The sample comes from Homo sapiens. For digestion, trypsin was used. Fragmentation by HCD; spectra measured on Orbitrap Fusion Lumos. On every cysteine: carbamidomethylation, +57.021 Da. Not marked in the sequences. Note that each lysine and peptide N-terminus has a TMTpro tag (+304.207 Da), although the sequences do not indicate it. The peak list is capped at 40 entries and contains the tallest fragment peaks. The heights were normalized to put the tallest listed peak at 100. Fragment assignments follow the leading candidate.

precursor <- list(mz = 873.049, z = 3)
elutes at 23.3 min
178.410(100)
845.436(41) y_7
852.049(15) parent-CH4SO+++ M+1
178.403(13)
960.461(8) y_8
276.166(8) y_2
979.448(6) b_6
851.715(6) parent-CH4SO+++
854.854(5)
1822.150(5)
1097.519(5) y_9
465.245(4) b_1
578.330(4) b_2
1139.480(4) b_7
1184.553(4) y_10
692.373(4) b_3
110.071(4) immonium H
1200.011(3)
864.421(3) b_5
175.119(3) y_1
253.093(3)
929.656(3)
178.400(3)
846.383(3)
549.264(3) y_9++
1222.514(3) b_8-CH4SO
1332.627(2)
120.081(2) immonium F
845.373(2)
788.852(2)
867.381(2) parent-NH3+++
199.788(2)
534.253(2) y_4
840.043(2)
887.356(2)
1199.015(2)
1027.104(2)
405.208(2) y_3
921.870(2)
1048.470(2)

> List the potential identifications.
CINGDDCM[Oxidation]FSHDPLTEETR
ID confidence: 99%

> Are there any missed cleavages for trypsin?
No.

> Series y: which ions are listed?
y1, y2, y3, y4, y7, y8, y9 and y10.

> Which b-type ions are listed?
b1, b2, b3, b5, b6 and b7.